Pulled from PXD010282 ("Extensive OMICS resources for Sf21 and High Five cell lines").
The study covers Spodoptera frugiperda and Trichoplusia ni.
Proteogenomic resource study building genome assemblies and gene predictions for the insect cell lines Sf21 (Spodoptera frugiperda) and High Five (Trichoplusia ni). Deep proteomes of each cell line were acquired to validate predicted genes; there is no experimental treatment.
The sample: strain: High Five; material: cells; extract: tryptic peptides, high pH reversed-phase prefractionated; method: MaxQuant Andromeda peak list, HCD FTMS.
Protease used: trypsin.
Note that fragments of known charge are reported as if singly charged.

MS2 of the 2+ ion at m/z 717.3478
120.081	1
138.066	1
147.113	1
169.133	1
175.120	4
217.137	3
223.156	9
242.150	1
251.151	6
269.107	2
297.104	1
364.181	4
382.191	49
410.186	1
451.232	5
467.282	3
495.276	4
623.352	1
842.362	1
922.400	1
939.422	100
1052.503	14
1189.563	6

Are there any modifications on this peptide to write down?
None to report.

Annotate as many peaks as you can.
939.42 y7
382.19 b3
1052.50 y8
223.16 internal HI-CO
1189.56 y9
251.15 internal HI
451.23 y3
495.28 b4
175.12 y1
364.18 b3-H2O
217.14 a2
467.28 a4
269.11 internal MH
922.40 y7-NH3
120.08 imm F
842.36 y6

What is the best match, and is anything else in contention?
LMHIPFEDFER
P(correct): 99%

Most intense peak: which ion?
The ion y7 gives the peak at m/z 939.422; it corresponds to the last 7 residues (PFEDFER), charge 1+.

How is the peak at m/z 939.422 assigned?
m/z 939.422, ion y7, the last 7 residues (PFEDFER), charge 1+.

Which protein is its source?
Dynein heavy chain, cytoplasmic (LOC118274050, A0A9R0EEP0, Spodoptera frugiperda), residues 400 to 410; it is shared, with other genes numbering 2.